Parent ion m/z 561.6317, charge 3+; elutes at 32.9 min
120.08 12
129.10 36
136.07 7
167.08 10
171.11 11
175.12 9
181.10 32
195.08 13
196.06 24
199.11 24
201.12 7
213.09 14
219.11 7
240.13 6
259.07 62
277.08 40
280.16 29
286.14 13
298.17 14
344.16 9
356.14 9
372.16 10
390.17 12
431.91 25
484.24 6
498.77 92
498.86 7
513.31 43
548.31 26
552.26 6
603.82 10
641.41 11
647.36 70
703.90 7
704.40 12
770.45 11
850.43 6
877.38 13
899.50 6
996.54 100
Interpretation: EM[+15.9949]LPTVPEEKPALGR (prob. 0.99)
PTMs: oxidation on M2 | Formula: C73H123N19O24S | Calculated mass: 1681.8709 Da | Matched intensity: 79% | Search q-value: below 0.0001 | Protein match: ArgoN domain-containing protein (CELE_Y66D12A.19, Q95PZ6) | Species: Caenorhabditis elegans | Residues whose order the peaks leave open: E1-M2, P4-T5, P11-G14
Peak assignments:
120.08 12 unknown
129.10 36 unknown
136.07 7 unknown
167.08 10 unknown
171.11 11 internal-LG
175.12 9 y1
181.10 32 internal-PT-H2O
195.08 13 unknown
196.06 24 unknown
199.11 24 internal-PT
201.12 7 internal-TV
213.09 14 b2-CH4SO
219.11 7 unknown
240.13 6 unknown
259.07 62 b2-H2O
277.08 40 b2
280.16 29 internal-PTV-H2O
286.14 13 unknown
298.17 14 internal-PTV
344.16 9 unknown
356.14 9 internal-PEE
372.16 10 b3-H2O
390.17 12 b3
431.91 25 y12 3+
484.24 6 internal-PEEK
498.77 92 y9 2+
498.86 7 unknown
513.31 43 y5
548.31 26 y10 2+
552.26 6 unknown
603.82 10 unknown
641.41 11 y6
647.36 70 y12 2+
703.90 7 y13 2+
704.40 12 y13 2+ isotope
770.45 11 y7
850.43 6 unknown
877.38 13 unknown
899.50 6 y8
996.54 100 y9

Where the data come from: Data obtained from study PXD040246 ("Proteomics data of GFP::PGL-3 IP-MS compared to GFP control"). The analysed material came from Caenorhabditis elegans. Conditions of this sample: material: embryos; treatment: heat stress (26 °C); extract: GFP-Trap immunoprecipitation. Protease for the digest: trypsin. The peptide ions were fragmented by HCD; the mass spectrometer was Orbitrap Exploris 480.